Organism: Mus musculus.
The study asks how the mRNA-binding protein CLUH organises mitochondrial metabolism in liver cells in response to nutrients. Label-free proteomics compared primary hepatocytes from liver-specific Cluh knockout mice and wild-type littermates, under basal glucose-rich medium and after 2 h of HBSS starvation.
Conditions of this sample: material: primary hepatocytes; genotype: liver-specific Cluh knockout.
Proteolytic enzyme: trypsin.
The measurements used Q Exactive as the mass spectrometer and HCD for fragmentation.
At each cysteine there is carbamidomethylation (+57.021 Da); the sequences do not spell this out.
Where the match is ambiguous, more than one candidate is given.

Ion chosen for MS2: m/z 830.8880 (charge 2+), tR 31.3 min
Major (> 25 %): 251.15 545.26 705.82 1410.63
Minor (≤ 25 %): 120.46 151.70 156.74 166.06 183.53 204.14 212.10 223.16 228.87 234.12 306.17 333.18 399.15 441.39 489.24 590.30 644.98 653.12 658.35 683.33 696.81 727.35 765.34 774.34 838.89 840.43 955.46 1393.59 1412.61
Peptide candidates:
- LHPNDEDIHTANER | confident
Theoretical neutral mass: 1659.7601 Da
Mass error: +0.8 ppm
Intensity explained: 73%
Observed mass: 1659.761 Da
Residues the ladder does not order: P3-E6, A11-R14
What each peak is: 705.82 = y12++, 1410.63 = y12, 251.15 = b2, 223.16 = a2, 774.34 = y13++, 840.43 = y7, 727.35 = y6, 696.81 = y12-H2O++, 765.34 = y13-H2O++, 1393.59 = y12-NH3, 955.46 = y8, 590.30 = y5, 489.24 = y4, 212.10 = internal-PN